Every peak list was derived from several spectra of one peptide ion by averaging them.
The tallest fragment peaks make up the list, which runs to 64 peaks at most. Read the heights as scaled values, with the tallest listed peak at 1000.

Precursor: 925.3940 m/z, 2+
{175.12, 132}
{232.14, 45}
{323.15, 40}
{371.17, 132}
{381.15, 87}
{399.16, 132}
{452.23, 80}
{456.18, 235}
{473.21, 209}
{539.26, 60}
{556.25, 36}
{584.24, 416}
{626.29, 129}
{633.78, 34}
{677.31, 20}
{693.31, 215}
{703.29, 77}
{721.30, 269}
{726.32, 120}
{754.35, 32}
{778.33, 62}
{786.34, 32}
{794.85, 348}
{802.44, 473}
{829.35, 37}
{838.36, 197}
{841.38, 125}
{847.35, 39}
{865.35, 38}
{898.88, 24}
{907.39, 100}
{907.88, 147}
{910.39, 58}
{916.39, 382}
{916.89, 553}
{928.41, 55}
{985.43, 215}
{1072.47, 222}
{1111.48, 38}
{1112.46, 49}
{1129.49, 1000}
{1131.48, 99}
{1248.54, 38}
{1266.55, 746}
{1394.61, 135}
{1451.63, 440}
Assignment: SSSHGQHGSGSSQSSGYGR (99%)
Modifications: none | Calculated monoisotopic mass: 1848.7735 Da | Matched intensity: 83% | From protein: Hornerin (HRNR, Q86YZ3) | Taxon: Homo sapiens
Ions assigned: 1129.49 -> y(12); 1266.55 -> y(13); 916.89 -> prec-NH3^2; 1451.63 -> y(15); 584.24 -> b(6); 916.39 -> prec-H2O^2; 794.85 -> y(16)^2; 721.30 -> b(7); 456.18 -> b(5); 1072.47 -> y(11); 985.43 -> y(10); 693.31 -> a(7); 1394.61 -> y(14); 371.17 -> a(4); 175.12 -> y(1); 399.16 -> b(4); 626.29 -> y(6); 841.38 -> y(8); 726.32 -> y(15)^2; 381.15 -> b(4)-H2O; 452.23 -> y(4); 703.29 -> b(7)-H2O; 778.33 -> b(8); 539.26 -> y(5); 928.41 -> y(9); 1112.46 -> y(12)-NH3; 232.14 -> y(2); 323.15 -> int HGQ; 847.35 -> b(9)-H2O; 1248.54 -> y(13)-H2O; 865.35 -> b(9); 1111.48 -> y(12)-H2O; 556.25 -> y(12)-H2O^2; 633.78 -> y(13)^2; 786.34 -> y(16)-NH3^2; 754.35 -> y(7)

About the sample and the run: Sample origin: Homo sapiens. Method used for fragmentation: HCD.